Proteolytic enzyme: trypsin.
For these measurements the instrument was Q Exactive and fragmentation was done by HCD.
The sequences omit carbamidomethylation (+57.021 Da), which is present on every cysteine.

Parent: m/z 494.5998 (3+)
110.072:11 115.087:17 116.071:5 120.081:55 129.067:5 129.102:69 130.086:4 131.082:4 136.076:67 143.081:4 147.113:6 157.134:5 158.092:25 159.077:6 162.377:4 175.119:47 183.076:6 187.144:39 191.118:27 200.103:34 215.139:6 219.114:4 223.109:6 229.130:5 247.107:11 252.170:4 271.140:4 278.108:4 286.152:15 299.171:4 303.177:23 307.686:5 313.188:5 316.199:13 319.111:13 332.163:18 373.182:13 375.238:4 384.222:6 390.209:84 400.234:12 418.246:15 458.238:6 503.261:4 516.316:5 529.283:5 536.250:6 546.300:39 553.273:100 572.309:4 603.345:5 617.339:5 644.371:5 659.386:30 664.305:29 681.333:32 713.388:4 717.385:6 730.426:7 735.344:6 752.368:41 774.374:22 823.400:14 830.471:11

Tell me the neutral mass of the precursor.
By the relation M = (m/z − 1.00728) × 3, M is 1480.778 Da.

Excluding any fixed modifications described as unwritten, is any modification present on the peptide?
No, nothing to report.

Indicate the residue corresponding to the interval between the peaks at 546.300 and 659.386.
The peaks are 113.086 apart, matching leucine or isoleucine (L/I) with residue mass 113.084.

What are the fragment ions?
internal AA-CO 115.087, immonium F 120.081, internal GA 129.067, immonium Y 136.076, internal AA 143.081, y1-NH3+ 158.092, y1+ 175.119, a2+ 191.118, internal AQ 200.103, b2+ 219.114, y2-NH3+ 229.130, internal AAQ 271.140, y3-NH3+ 286.152, y3+ 303.177, internal AQI 313.188, y6-H2O++ 332.163, y4-NH3+ 373.182, internal AQIA 384.222, y4+ 390.209, b4-H2O+ 400.234, b4+ 418.246, b5-NH3+ 529.283, y5-NH3+ 536.250, b5+ 546.300, y5+ 553.273, b6+ 659.386, y6-NH3+ 664.305, y6+ 681.333, b7+ 730.426, y7-NH3+ 735.344, y7+ 752.368, y8+ 823.400

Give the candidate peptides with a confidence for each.
#1 AFKAQIAAQYSGAR, probability 99%
Another precursor seems to contribute: SAINEVVTR (2+, m/z 494.77): b2+ 159.077, y5+ 603.345, b7+ 713.388, y6+ 717.385, y7+ 830.471